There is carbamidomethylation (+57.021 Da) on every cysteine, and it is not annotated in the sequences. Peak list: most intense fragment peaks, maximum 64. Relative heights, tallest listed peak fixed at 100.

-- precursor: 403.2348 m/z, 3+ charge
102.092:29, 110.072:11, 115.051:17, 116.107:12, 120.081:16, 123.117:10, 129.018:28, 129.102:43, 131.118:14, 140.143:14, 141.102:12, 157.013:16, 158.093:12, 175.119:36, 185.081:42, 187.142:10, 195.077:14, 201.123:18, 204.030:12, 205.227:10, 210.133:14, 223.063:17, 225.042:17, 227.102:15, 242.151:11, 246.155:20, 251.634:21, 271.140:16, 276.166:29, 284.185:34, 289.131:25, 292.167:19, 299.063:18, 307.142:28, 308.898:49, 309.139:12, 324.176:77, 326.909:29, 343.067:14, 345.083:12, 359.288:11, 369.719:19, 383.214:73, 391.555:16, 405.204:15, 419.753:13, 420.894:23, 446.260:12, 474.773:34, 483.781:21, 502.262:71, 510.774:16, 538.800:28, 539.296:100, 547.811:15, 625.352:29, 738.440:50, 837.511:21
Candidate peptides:
* IQEVLK[GG]HAR, 0.99
PTMs: a diglycine remnant of ubiquitin on K6
Elemental formula: C52H90N18O15
Calculated mass: 1206.6833 Da
Cleavages seen: 8 of 8
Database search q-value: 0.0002
Stretches of unproven order: none
Assigned peaks: {"110.072": "imm(H)", "158.093": "y1-NH3", "175.119": "y1", "242.151": "b2", "246.155": "y2", "369.719": "y5++", "383.214": "y3", "474.773": "y7-H2O++", "483.781": "y7++", "538.800": "y8-H2O++", "539.296": "y8-NH3++", "547.811": "y8++", "625.352": "y4", "738.440": "y5", "837.511": "y6"}

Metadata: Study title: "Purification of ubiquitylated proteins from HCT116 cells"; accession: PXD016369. Source species: Homo sapiens. The sample: strain: HCT116; material: cells; health: colon carcinoma; treatment: untreated; dose: 0 M; time: 0 min; extract: di-Gly peptide enrichment of TUBE-captured ubiquitylated proteins. Protein digestion was performed with trypsin. For these measurements the instrument was Q Exactive.